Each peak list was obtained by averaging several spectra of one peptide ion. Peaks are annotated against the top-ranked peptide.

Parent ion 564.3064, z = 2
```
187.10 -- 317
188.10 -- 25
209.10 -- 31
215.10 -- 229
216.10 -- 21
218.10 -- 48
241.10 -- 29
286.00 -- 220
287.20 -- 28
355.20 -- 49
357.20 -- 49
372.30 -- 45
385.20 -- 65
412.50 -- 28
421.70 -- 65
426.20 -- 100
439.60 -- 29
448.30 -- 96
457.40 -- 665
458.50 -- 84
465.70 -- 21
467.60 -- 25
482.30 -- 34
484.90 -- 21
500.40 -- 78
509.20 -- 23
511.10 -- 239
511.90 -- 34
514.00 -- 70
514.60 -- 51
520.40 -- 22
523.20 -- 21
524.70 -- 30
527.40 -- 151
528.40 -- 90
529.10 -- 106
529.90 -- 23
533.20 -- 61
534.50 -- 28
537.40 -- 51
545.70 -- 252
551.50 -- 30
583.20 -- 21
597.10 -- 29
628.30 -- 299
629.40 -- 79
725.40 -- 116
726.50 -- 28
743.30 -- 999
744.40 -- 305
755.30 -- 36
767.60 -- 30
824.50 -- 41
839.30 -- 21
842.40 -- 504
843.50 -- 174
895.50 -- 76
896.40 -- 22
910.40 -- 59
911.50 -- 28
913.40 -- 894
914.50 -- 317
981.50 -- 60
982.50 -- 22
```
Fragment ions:
* 218.10 = y2
* 355.20 = y3
* 426.20 = y4
* 527.40 = y5
* 628.30 = y6
* 743.30 = y7
* 842.40 = y8
* 421.70 = y8++
* 913.40 = y9
* 457.40 = y9++
* 215.10 = b2
* 286.00 = b3
* 385.20 = b4
* 910.40 = b9
* 981.50 = b10
* 509.20 = y5-H2O
* 725.40 = y7-H2O
* 895.50 = y9-H2O
* 448.30 = y9-H2O++
* 482.30 = b5-H2O
* 583.20 = b6-H2O
* 755.30 = b8-H2O
* 187.10 = a2
* 357.20 = a4
* 629.40 = y6 iso1
* 726.50 = y7-H2O iso1
* 744.40 = y7 iso1
* 843.50 = y8 iso1
* 911.50 = b9 iso1
* 914.50 = y9 iso1
* 982.50 = b10 iso1
Proposed peptide: TLAVDTTAHAK
Confidence in the match: near certain, 99%
Formula: C48H82N14O17
Monoisotopic mass: 1126.5982 Da
Intensity explained: 78%
Source protein: Probable transketolase (SPBC2G5.05, Q9URM2)
Position in protein: 19-29
Protein's organism: Schizosaccharomyces pombe
Residues whose order the peaks leave open: T1-L2

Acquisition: The sample under study is from Schizosaccharomyces pombe. How were the ions fragmented? By CID. The fragment scans are low resolution (about ±0.5 m/z).